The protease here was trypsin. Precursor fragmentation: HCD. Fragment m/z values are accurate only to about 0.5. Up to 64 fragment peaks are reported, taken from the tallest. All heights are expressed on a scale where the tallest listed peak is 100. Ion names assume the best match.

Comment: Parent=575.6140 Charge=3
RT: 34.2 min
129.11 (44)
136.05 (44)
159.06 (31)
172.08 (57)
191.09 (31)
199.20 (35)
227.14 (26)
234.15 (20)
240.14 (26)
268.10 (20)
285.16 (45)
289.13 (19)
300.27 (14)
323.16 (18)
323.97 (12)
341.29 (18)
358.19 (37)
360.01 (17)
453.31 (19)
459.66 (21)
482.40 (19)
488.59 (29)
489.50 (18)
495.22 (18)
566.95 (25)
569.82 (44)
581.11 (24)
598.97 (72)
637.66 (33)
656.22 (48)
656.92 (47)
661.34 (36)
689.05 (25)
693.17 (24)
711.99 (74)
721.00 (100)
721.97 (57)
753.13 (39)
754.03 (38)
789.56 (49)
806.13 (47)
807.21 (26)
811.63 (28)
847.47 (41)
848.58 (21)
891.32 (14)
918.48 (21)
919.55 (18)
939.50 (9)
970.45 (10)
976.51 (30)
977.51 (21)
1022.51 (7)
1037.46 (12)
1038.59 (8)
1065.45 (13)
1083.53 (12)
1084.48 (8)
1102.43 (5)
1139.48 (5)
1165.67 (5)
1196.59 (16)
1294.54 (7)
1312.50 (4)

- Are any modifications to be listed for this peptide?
  No modification to report.

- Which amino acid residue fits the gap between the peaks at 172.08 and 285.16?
  The residue matching the gap of 113.08 is leucine or isoleucine (L/I), residue mass 113.08.

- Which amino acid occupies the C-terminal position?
  Lysine, i.e. K.

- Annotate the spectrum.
  129.11 (y1-H2O+), 136.05 (immonium Y), 172.08 (b2+), 268.10 (b3-NH3+), 285.16 (b3+), 358.19 (y3+), 453.31 (y4-H2O+), 488.59 (y8++), 569.82 (precursor-H2O+++), 598.97 (y10++), 656.22 (y11++), 721.00 (y12++), 806.13 (y14++), 976.51 (y8+), 977.51 (y8+ isotope), 1139.48 (y9+), 1196.59 (y10+), 1294.54 (y11-NH3+)

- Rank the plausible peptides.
  NGLEDGYGEYRIPNK (very strong)